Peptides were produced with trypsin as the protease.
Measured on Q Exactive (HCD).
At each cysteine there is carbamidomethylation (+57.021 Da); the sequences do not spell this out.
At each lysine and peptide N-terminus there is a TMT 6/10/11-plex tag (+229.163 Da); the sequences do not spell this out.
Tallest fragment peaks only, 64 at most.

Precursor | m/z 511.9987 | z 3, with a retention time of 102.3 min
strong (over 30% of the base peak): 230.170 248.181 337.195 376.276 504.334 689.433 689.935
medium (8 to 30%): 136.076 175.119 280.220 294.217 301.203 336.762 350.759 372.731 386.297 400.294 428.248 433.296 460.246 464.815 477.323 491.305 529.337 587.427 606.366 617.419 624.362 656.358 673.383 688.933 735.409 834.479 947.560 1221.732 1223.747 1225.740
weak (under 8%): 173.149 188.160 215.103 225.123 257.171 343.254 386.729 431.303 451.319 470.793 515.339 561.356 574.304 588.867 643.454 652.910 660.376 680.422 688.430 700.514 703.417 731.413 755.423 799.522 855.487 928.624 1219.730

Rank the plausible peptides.
KLVEETK (confident)

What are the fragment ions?
| m/z | ion |
|---|---|
| 230.170 | intact tag |
| 294.217 | b(1)²⁺ |
| 350.759 | b(2)²⁺ |
| 376.276 | y(1) |
| 400.294 | b(3)²⁺ |
| 464.815 | b(4)²⁺ |
| 477.323 | y(2) |
| 529.337 | b(5)²⁺ |
| 587.427 | b(1) |
| 606.366 | y(3) |
| 700.514 | b(2) |
| 735.409 | y(4) |
| 834.479 | y(5) |
| 928.624 | b(4) |
| 947.560 | y(6) |

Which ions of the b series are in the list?
b1, b2, b3, b4 and b5.

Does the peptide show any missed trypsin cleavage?
1 skipped, after K1.

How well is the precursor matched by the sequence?
The calculated m/z comes out at 511.9988, for an error of -0.2 ppm.

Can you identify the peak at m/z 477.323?
That's y(2) at m/z 477.323, in other words the last 2 residues (TK), charge 1+.